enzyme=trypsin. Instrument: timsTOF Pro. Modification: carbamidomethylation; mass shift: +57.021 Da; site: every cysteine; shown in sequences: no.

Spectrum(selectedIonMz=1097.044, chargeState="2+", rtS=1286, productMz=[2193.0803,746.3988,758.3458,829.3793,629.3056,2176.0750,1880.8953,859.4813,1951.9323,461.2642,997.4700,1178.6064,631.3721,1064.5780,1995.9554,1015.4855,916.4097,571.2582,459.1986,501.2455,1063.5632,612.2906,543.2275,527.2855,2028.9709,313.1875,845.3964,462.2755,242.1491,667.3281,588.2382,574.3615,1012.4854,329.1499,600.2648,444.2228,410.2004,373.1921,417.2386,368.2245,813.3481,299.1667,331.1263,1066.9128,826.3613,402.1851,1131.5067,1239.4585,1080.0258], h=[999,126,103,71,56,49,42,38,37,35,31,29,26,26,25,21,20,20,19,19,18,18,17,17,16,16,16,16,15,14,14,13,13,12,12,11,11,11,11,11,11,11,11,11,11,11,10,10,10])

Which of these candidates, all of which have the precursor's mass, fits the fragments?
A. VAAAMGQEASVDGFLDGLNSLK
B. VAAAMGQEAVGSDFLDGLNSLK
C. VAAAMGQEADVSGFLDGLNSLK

Option A. A count of matched b and y ions gives 18 for A, 14 for B and 15 for C.

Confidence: 99%
Annotation: y4 = 461.2642 | y5 = 574.3615 | y6 = 631.3721 | y7 = 746.3988 | y8 = 859.4813 | y10 = 1063.5632 | y11 = 1178.6064 | y18 = 1880.8953 | y19 = 1951.9323 | b3 = 242.1491 | b4 = 313.1875 | b5 = 444.2228 | b6 = 501.2455 | b7 = 629.3056 | b8 = 758.3458 | b9 = 829.3793 | b10 = 916.4097 | b11 = 1015.4855 | b11-H2O = 997.4700 | b21-H2O = 2028.9709 | precursor = 2193.0803